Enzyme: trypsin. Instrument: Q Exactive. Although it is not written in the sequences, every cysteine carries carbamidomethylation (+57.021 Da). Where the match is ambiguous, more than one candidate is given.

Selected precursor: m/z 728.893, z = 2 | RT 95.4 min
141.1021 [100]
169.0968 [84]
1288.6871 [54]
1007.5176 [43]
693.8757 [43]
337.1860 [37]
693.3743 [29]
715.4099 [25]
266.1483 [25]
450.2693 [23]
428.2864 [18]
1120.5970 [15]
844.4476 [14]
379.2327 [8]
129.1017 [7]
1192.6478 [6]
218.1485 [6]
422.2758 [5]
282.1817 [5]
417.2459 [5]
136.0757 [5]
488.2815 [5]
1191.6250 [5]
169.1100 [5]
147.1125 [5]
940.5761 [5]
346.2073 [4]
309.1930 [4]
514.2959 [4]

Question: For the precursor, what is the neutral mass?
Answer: Neutral mass: 1455.771 Da; formula: (m/z − 1.00728) × 2.

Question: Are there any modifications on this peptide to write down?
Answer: Nope.

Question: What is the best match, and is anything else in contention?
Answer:
1. APPAIYEGAVAAGAAK: secure

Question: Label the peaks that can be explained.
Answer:
129.10	y1-H2O
136.08	imm Y
141.10	a2
147.11	y1
169.10	b2
218.15	y2
266.15	b3
282.18	int(PAI)
309.19	a4
337.19	b4
346.21	y4
379.23	int(PPAI)
417.25	y5
422.28	a5
450.27	b5
488.28	y6
693.37	y15++
693.88	y15++ M+1
715.41	y9
844.45	y10
1007.52	y11
1120.60	y12
1191.63	y13
1288.69	y14

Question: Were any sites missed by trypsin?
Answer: No site was missed.